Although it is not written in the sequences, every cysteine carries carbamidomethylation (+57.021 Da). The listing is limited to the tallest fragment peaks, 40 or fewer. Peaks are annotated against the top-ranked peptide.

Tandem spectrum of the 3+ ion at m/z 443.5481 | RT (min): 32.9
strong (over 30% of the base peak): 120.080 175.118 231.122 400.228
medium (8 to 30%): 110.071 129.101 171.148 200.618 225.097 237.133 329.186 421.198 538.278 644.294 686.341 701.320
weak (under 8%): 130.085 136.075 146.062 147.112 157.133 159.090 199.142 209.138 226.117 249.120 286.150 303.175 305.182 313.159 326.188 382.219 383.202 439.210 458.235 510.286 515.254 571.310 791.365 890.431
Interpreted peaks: 175.118 y1 +R | 303.175 y2 +Q | 400.228 y3 +P | 200.618 y3^2 | 515.254 y4 +D | 644.294 y5 +E | 791.365 y6 +F | 890.431 y7 +V | 439.210 b3 +[Acetyl]-MKH | 538.278 b4 +V | 286.150 y2-17 | 382.219 y3-18 | 383.202 y3-17 | 421.198 b3-18 | 146.062 a1 | 510.286 a4 | 209.138 int(HV-28) | 226.117 int(PQ) | 237.133 int(HV) | 110.071 immonium H | 120.080 immonium F
Potential peptides:
  [Acetyl]-MKHVFEDPQR (prob. 99%)
PTMs: acetylation on the N-terminus
Molecular formula: C58H89N17O17S
Mass error: -8.9 ppm
Explained intensity: 63%
Protein match: Retrotransposon-derived protein PEG10 (PEG10, Q86TG7)
Organism: Homo sapiens
Observed mass: 1327.622 Da
Stretches of unproven order: M1-H3

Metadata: The sample material stems from Homo sapiens. Fragmentation used: HCD.